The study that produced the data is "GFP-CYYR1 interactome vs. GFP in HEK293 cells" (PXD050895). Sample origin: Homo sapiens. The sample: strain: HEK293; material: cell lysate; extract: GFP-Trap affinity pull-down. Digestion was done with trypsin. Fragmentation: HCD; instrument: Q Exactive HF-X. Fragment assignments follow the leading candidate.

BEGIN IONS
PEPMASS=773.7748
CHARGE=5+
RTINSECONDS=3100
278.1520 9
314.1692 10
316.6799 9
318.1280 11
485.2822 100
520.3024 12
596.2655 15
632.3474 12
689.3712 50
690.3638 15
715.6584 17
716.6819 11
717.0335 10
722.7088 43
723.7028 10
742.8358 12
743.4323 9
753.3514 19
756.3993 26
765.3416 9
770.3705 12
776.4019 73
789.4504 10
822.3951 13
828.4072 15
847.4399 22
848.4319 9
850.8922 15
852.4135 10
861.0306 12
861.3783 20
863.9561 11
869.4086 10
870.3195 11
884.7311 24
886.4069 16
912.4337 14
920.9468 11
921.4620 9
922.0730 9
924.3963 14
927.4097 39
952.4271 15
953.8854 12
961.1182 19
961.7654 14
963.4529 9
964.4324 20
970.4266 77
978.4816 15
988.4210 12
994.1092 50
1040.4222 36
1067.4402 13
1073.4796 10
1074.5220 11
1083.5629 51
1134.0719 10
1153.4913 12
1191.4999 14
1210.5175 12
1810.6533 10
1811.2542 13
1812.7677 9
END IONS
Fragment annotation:
y19 2+ 1083.5629
y19 3+ 722.7088
b10 1040.4222
y20 3+ 756.3993
y22 3+ 828.4072
y17 2+ 978.4816
y18 3+ 690.3638
b11 1153.4913
prec-NH3 5+ 770.3705
b12 1210.5175
y8 2+ 520.3024
internal TDT 318.1280
y6 789.4504
y20 2+ 1134.0719
Possible sequences:
1) AVTDTHENGDLGTASETPLDDGASKLDDLHTLYHKK - 90%
Mods: none; Theoretical neutral mass: 3863.8450 Da; Intensity explained: 23%; Source protein: Golgi-associated PDZ and coiled-coil motif-containing protein (GOPC, Q9HD26); Measured neutral mass: 3863.838 Da; Residues the ladder does not order: A1-D10, T13-A14, S15-E16, D20-D28, L29-H30, T31-K36